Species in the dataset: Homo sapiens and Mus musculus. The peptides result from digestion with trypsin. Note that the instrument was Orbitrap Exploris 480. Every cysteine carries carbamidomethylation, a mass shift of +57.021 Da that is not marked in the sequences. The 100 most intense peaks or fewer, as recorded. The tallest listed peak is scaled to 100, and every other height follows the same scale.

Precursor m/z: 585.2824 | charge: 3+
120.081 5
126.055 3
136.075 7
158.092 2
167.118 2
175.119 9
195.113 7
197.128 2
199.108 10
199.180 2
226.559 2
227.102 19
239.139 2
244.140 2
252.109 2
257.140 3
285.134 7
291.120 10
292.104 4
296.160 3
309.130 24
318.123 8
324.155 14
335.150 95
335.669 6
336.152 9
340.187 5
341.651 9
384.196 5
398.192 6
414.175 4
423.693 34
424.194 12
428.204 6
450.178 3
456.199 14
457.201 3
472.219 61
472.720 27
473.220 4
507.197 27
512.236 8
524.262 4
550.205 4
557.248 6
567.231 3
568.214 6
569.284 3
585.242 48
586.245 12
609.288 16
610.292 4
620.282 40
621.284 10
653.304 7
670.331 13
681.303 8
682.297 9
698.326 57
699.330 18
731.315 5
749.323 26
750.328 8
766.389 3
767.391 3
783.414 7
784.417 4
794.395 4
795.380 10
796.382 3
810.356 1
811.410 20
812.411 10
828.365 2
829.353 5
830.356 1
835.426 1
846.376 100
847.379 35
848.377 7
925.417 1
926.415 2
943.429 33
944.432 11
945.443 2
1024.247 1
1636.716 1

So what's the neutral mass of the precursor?
1752.825 Da, from (m/z − 1.00728) × 3.

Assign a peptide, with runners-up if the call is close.
GNHFEILPPELGDCR
Confidence: high
Could also be: none close

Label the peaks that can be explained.
120.081 -> imm. F; 158.092 -> y(1)-NH3+; 167.118 -> internal-PP-CO; 175.119 -> y(1)+; 195.113 -> internal-PP; 199.108 -> internal-PE-CO; 227.102 -> internal-PE; 252.109 -> internal-NH; 257.140 -> internal-HF-CO; 285.134 -> internal-HF; 291.120 -> b(3)-H2O+; 292.104 -> b(3)-NH3+; 309.130 -> b(3)+; 318.123 -> y(2)-NH3+; 324.155 -> internal-PPE; 335.150 -> y(2)+; 336.152 -> y(2)+ isotope; 340.187 -> internal-PEL; 414.175 -> internal-HFE; 423.693 -> y(7)++; 424.194 -> y(7)++ isotope; 428.204 -> a(4)+; 450.178 -> y(3)+; 456.199 -> b(4)+; 457.201 -> b(4)+ isotope; 472.219 -> y(8)++; 472.720 -> y(8)++ isotope; 473.220 -> y(8)++ 2nd isotope; 507.197 -> y(4)+; 512.236 -> internal-PELGD; 567.231 -> b(5)-H2O+; 568.214 -> b(5)-NH3+; 609.288 -> internal-PPELGD; 610.292 -> internal-PPELGD isotope; 620.282 -> y(5)+; 621.284 -> y(5)+ isotope; 670.331 -> a(6)+; 681.303 -> b(6)-NH3+; 698.326 -> b(6)+; 699.330 -> b(6)+ isotope; 731.315 -> y(6)-H2O+; 749.323 -> y(6)+; 750.328 -> y(6)+ isotope; 783.414 -> a(7)+; 784.417 -> a(7)+ isotope; 811.410 -> b(7)+; 812.411 -> b(7)+ isotope; 828.365 -> y(7)-H2O+; 829.353 -> y(7)-NH3+; 830.356 -> y(7)-NH3+ isotope; 846.376 -> y(7)+; 847.379 -> y(7)+ isotope; 848.377 -> y(7)+ 2nd isotope; 925.417 -> y(8)-H2O+; 943.429 -> y(8)+; 944.432 -> y(8)+ isotope; 945.443 -> y(8)+ 2nd isotope

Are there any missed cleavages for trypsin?
No missed cleavages.